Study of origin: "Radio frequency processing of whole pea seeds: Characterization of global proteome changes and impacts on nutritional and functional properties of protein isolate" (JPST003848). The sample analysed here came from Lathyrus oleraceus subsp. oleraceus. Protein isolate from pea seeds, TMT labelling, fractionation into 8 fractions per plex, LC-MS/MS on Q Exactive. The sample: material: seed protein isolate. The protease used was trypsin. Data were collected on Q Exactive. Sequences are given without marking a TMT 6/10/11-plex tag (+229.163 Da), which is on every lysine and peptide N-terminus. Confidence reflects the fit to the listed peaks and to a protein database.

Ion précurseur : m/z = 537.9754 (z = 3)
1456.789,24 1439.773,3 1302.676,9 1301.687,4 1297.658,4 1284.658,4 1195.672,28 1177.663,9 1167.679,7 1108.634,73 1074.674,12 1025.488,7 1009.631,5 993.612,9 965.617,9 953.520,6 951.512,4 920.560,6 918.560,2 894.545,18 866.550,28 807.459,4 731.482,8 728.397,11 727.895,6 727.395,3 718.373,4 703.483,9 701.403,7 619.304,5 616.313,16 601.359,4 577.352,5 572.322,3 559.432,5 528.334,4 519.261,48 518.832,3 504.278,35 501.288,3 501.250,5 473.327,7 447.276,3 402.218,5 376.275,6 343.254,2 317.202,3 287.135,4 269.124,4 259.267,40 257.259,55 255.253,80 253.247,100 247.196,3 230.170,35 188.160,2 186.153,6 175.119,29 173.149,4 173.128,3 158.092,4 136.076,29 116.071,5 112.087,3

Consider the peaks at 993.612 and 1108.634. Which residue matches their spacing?
Observed difference: 115.022. Matching residue: aspartate (D). Residue mass: 115.027.

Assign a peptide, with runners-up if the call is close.
- KGSYVDSLER: high

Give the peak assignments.
112.09 imm(R-NH3)
136.08 imm(Y)
158.09 y1-NH3
175.12 y1
230.17 cleaved tag
287.14 y2-NH3
504.28 y4
559.43 a1
619.30 y5
703.48 a3
718.37 y6
731.48 b3
866.55 a4
894.55 b4
965.62 a5
993.61 b5
1025.49 y9
1108.63 b6
1167.68 a7
1177.66 b7-H2O
1195.67 b7